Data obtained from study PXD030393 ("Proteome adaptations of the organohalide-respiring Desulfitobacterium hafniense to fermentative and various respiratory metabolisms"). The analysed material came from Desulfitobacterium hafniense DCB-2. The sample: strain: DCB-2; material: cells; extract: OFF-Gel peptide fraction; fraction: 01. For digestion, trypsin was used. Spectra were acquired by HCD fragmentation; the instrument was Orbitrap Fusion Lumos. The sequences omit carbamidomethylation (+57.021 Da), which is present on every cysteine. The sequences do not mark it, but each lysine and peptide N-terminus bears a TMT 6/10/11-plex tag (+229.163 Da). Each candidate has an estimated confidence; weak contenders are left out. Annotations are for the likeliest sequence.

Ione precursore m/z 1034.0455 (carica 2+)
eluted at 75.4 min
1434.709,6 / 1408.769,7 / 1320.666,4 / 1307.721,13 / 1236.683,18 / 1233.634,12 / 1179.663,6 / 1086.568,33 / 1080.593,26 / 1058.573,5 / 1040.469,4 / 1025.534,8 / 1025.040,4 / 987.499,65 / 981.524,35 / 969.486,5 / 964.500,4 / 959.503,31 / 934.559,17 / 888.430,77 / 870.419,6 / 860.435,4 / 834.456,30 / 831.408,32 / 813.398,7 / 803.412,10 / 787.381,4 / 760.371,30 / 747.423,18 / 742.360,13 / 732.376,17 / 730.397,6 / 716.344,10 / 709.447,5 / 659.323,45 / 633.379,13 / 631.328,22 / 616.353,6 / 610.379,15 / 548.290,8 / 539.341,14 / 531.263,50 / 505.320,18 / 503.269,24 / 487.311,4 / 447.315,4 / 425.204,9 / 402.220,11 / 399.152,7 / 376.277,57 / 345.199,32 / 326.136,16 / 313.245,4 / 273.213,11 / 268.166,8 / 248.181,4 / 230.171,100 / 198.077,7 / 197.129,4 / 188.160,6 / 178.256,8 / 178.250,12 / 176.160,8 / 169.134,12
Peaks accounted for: whole tag 230.171, b1 345.199, y1 376.277, b2 402.220, y2-H2O 487.311, a3 503.269, y2 505.320, b3 531.263, y3-NH3 616.353, a4 631.328, y3 633.379, b4 659.323, y4-NH3 730.397, a5 732.376, b5-H2O 742.360, y4 747.423, b5 760.371, a6 803.412, b6-H2O 813.398, b6 831.408, y5 834.456, a7 860.435, b7-H2O 870.419, b7 888.430, a8 959.503, y6-NH3 964.500, b8-H2O 969.486, y6 981.524, b8 987.499, precursor-H2O(2+) 1025.040, precursor-NH3(2+) 1025.534, a9 1058.573, y7 1080.593, b9 1086.568, y8 1179.663, b10 1233.634, y9 1236.683, y10 1307.721, b11 1320.666, y11 1408.769, b12 1434.709
Best candidate: DGEQTAGVVFSNQEK (0.99)
Molecular formula: C83[13C]8H145N21[15N]2O31
Calculated monoisotopic mass: 2066.0686 Da
Precursor error: +3.8 ppm
Bond coverage: 14 of 14
Protein match: Homocitrate synthase (Dhaf_1522, B8FP49)
Residues: 15-29